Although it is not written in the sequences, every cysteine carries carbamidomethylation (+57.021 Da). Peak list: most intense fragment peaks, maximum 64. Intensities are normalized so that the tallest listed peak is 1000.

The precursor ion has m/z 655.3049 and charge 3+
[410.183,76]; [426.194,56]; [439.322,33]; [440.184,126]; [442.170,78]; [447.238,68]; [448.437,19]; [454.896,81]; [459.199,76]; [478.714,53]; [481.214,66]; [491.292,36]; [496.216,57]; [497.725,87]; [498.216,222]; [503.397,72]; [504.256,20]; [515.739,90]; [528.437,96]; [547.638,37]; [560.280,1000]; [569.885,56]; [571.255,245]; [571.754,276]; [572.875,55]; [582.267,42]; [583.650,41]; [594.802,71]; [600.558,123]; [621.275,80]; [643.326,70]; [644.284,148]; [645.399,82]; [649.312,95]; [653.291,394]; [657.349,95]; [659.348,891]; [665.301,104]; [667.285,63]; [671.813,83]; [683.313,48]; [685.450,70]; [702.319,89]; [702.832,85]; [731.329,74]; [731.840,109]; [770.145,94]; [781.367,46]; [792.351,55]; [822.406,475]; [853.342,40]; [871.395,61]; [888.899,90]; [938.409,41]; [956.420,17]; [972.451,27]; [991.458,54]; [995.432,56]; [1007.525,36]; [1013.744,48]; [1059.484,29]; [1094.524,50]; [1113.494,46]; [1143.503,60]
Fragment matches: y_6+ (560.280) | y_7+ (659.348) | y_8+ (822.406) | y_10++ (504.256) | y_11+ (1094.524) | b_4+ (410.183) | b_5+ (481.214) | b_6+ (582.267) | b_7+ (683.313) | b_9+ (956.420) | b_9++ (478.714) | b_11++ (571.255) | b_13++ (702.319) | b_7-H2O+ (665.301) | b_8-H2O++ (426.194) | b_9-H2O+ (938.409) | b_10-H2O+ (995.432) | b_10-H2O++ (498.216) | b_12-NH3++ (644.284) | internal-WSGQ (459.199) | b_11++ 13C (571.754)
Putative peptide: NAHSATTWSGQYVGGAEAR as its M+1 isotope
Certainty: fairly high, 90%
PTMs: none
Theoretical neutral mass: 1961.8980 Da
Cleavages seen: 9 of 18
Protein's organism: Streptomyces avidinii
Residues the ladder does not order: N1-S4, G10-Q11, G14-R19

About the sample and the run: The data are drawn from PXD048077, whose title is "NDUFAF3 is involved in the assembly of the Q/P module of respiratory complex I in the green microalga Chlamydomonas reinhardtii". The sample originates from Chlamydomonas reinhardtii. The sample: material: purified mitochondria; extract: immunoprecipitation eluate. Peptides were generated by digestion with trypsin. Instrument: Q Exactive.